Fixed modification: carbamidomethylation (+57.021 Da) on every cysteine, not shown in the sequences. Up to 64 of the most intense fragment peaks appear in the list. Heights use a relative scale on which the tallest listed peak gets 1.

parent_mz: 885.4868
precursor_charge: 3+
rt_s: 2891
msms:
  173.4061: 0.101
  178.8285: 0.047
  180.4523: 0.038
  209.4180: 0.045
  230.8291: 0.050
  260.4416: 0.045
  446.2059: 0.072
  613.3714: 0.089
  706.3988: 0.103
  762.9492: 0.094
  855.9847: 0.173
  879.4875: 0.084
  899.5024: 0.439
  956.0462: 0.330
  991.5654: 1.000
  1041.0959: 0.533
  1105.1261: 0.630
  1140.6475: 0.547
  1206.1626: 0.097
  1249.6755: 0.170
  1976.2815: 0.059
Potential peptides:
  GVSMAQVALSWLADRPAVSSVILGAR: strong
Modifications: none
Formula: C117H196N34O34S
Calculated mass: 2653.4374 Da
Bond coverage: 12 of 25
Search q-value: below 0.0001
Measured neutral mass: 2653.439 Da
Order not shown by the fragments: G1-V2, A13-D14, R15-R26
Fragment matches:
m/z 613.37: y12++
m/z 706.40: y14++
m/z 762.95: y15++
m/z 855.98: y16++
m/z 899.50: y17++
m/z 956.05: y18++
m/z 991.57: y19++
m/z 1041.10: y20++
m/z 1105.13: y21++
m/z 1140.65: y22++
m/z 1206.16: y23++
m/z 1249.68: y24++
m/z 446.21: b5
m/z 879.49: p-H2O+++

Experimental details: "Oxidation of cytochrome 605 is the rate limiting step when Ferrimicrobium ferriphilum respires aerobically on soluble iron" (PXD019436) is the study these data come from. The analysed material came from Ferrimicrobium acidiphilum DSM 19497. Sample details: strain: DSM 19497; material: cells. The proteins underwent trypsin digestion. Measured on Orbitrap Fusion (HCD).